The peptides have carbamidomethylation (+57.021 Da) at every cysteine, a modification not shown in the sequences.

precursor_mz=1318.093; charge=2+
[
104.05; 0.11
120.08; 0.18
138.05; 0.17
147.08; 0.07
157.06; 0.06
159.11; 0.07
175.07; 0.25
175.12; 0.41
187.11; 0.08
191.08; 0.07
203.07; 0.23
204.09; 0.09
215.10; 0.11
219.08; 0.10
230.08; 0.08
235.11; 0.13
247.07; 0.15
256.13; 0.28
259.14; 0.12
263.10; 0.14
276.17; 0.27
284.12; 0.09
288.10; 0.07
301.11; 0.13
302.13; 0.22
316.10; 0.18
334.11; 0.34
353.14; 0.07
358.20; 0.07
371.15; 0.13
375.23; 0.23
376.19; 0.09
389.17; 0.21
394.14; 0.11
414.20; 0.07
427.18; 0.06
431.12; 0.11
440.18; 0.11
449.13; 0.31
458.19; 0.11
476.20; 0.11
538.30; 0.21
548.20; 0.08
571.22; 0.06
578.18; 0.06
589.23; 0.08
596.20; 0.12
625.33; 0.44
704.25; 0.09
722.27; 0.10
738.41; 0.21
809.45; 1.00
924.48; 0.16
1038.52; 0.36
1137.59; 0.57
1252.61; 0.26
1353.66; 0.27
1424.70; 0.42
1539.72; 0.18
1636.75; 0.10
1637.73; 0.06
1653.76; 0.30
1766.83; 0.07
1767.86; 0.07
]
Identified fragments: 175.12 = y1+ +R, 276.17 = y2+ +T, 375.23 = y3+ +V, 538.30 = y4+ +Y, 625.33 = y5+ +S, 738.41 = y6+ +L, 809.45 = y7+ +A, 924.48 = y8+ +D, 1038.52 = y9+ +N, 1137.59 = y10+ +V, 1252.61 = y11+ +D, 1353.66 = y12+ +T, 1424.70 = y13+ +A, 1539.72 = y14+ +D, 1653.76 = y15+ +N, 175.07 = b2+ +SS, 389.17 = b4+ +VD, 476.20 = b5+ +S, 722.27 = b7+ +MD, 259.14 = y2-NH3+, 358.20 = y3-NH3+, 1636.75 = y15-NH3+, 157.06 = b2-H2O+, 256.13 = b3-H2O+, 371.15 = b4-H2O+, 458.19 = b5-H2O+, 589.23 = b6-H2O+, 704.25 = b7-H2O+, 147.08 = a2+, 159.11 = internal-SV-CO, 187.11 = internal-SV, 191.08 = internal-SM-CO, 203.07 = internal-DS, 215.10 = internal-VD, 219.08 = internal-SM, 230.08 = internal-ND, 235.11 = internal-DF-CO, 247.07 = internal-MD, 263.10 = internal-DF, 284.12 = internal-SVD-H2O, 301.11 = internal-NDA, 302.13 = internal-SVD, 316.10 = internal-DSM-H2O, 334.11 = internal-DSM, 376.19 = internal-DFI, 394.14 = internal-MDF, 414.20 = internal-INDA, 449.13 = internal-DSMD, 104.05 = imm. M, 120.08 = imm. F
Match: SSVDSMDFINDATDVNDALSYVTR [99%]
Modifications: none
Theoretical neutral mass: 2634.1755 Da
Share of listed intensity explained: 89%
Bond coverage: 19 of 23
From protein: Collagen alpha-1(VI) chain (Col6a1, Q04857)
Taxon: Mus musculus
Peptide ends: one end was not made by the enzyme
Stretches of unproven order: V3-D4, M6-D7, F8-I9

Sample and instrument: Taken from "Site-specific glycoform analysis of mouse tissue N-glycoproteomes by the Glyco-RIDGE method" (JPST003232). Material from Mus musculus was analysed. Sample details: material: stomach. Protein cleavage by trypsin. Spectra from LTQ Orbitrap Velos.